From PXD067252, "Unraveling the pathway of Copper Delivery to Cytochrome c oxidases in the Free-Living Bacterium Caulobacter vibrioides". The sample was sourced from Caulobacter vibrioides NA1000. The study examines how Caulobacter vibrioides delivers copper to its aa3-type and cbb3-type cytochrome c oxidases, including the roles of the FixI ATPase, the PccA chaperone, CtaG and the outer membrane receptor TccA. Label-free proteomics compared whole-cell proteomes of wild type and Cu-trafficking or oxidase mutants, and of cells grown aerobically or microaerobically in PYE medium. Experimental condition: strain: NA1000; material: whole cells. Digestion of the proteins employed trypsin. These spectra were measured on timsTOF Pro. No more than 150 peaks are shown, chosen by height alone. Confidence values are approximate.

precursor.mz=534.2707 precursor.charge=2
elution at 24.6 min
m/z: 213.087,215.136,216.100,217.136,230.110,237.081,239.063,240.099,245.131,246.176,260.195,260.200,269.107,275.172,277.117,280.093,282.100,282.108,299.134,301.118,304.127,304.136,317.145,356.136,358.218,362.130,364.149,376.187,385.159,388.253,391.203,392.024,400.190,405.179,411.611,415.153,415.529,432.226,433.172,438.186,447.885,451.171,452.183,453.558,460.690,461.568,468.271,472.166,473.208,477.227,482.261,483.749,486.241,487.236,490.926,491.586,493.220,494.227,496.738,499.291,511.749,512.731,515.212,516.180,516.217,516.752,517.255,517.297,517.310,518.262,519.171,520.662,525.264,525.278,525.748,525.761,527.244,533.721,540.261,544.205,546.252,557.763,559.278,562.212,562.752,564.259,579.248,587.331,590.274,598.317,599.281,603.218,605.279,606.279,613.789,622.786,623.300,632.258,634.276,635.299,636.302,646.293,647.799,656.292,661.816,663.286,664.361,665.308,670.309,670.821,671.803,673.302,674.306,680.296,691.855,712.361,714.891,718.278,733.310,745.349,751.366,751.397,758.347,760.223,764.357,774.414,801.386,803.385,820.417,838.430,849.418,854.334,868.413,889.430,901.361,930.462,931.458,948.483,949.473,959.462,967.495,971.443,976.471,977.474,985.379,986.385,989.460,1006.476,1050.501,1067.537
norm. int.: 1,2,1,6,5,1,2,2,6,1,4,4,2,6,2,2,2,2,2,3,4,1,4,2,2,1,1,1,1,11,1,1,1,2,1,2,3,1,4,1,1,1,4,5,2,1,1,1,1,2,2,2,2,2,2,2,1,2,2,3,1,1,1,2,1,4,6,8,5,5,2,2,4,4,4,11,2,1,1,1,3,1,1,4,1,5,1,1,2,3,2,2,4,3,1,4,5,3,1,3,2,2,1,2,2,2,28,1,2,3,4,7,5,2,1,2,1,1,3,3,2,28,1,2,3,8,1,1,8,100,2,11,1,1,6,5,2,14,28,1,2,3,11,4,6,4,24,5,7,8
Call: TQSSFELAGK (0.99)
PTMs: none
Chemical formula: C46H74N12O17
Explained intensity: 43%
Cleavages seen: 7 of 9
Order taken from the database: A8-K10
Explained peaks:
213.087: b_2-NH3
230.110: b_2
275.172: y_3
277.117: int(FE)
299.134: b_3-H2O
317.145: b_3
364.149: int(SFE)
388.253: y_4
483.749: y_9 2+
499.291: y_5-H2O
517.297: y_5
525.264: prec-H2O 2+
525.761: prec-NH3 2+
664.361: y_6
680.296: b_6
751.397: y_7
820.417: y_8-H2O
838.430: y_8
948.483: y_9-H2O
949.473: y_9-NH3
1067.537: prec